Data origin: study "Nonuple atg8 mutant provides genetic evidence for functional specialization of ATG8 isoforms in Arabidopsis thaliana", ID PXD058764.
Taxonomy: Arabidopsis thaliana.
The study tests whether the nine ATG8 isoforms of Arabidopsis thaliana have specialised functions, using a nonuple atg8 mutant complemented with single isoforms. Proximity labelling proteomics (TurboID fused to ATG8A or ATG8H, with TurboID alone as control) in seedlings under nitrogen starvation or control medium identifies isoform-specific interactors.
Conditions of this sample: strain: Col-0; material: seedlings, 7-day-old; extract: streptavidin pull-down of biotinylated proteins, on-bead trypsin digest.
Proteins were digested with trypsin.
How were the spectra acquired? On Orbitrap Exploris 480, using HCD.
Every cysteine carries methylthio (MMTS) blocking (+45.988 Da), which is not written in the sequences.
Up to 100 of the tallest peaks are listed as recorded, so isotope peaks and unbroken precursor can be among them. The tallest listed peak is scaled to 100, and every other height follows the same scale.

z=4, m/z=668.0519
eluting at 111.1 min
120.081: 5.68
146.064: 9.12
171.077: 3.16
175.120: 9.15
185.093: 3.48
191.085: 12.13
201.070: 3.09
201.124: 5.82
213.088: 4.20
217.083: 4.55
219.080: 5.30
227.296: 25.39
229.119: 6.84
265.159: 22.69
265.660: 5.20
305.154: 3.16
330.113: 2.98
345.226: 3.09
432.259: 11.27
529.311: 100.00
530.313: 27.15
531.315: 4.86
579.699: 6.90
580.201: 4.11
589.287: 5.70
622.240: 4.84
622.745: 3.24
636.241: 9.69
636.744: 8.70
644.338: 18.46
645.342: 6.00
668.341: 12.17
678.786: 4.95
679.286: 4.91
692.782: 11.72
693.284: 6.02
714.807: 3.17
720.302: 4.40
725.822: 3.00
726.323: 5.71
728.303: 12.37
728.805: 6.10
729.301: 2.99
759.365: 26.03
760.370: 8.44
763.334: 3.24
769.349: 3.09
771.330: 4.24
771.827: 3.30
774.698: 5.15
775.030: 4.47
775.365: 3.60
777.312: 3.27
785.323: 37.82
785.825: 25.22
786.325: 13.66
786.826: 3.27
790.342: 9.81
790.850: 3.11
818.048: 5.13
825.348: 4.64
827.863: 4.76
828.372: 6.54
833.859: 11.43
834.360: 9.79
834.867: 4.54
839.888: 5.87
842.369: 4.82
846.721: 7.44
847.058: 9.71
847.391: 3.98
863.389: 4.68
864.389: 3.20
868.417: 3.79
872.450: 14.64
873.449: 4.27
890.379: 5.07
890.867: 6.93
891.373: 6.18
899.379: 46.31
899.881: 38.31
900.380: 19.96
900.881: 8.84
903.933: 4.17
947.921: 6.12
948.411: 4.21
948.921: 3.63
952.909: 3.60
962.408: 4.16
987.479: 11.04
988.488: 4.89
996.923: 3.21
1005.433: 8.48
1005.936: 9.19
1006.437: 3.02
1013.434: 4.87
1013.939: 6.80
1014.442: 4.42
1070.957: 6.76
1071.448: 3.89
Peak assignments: 175.120 -> y1, 345.226 -> y3, 432.259 -> y4, 529.311 -> y5, 265.159 -> y5²⁺, 644.338 -> y6, 759.365 -> y7, 872.450 -> y8, 987.479 -> y9, 868.417 -> y16²⁺, 903.933 -> y17²⁺, 219.080 -> b2, 201.070 -> b2-H2O, 330.113 -> b3-H2O, 191.085 -> a2, 265.660 -> y5²⁺ isotope, 530.313 -> y5 isotope, 531.315 -> y5 2nd isotope, 645.342 -> y6 isotope, 760.370 -> y7 isotope, 873.449 -> y8 isotope, 988.488 -> y9 isotope
Top candidate: MSEGQAMQAGELIANLDLDDPSAVR + a calcium ion in place of two protons (+37.947 Da) (site open), fairly confident
Precursor neutral mass: 2668.178 Da